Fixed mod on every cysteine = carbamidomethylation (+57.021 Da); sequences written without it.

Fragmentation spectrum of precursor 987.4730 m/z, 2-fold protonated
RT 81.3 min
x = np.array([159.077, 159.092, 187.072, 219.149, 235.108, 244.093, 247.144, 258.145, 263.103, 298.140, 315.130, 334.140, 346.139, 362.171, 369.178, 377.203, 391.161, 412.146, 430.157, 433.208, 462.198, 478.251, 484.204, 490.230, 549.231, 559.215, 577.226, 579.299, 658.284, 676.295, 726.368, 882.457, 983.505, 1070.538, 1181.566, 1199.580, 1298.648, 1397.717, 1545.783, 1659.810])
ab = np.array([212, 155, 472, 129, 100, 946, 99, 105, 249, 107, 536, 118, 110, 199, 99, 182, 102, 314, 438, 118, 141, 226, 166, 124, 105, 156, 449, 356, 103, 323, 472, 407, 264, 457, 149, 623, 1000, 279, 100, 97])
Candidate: DAGADFVVESTGVFTTTEK
Estimated confidence: near certain, 99%
Modifications: none | Calculated mass: 1972.9266 Da | Bonds covered: 14 of 18 | Order not shown by the fragments: D1-A2, G12-V13, T17-K19
Ion assignments:
mz,ion
159.077,a(2)
187.072,b(2)
219.149,internal FV-28
235.108,internal DF-28
244.093,b(3)
247.144,internal FV
258.145,y(2)-18
263.103,internal DF
315.130,b(4)
334.140,internal ADF
362.171,internal DFV
377.203,y(3)
391.161,internal GADF
412.146,b(5)-18
430.157,b(5)
433.208,internal ADFV
478.251,y(4)
549.231,a(6)
559.215,b(6)-18
577.226,b(6)
579.299,y(5)
658.284,b(7)-18
676.295,b(7)
726.368,y(6)
882.457,y(8)
983.505,y(9)
1070.538,y(10)
1181.566,y(11)-18
1199.580,y(11)
1298.648,y(12)
1397.717,y(13)
1659.810,y(15)

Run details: Digested with trypsin. The mass spectrometer was Q Exactive.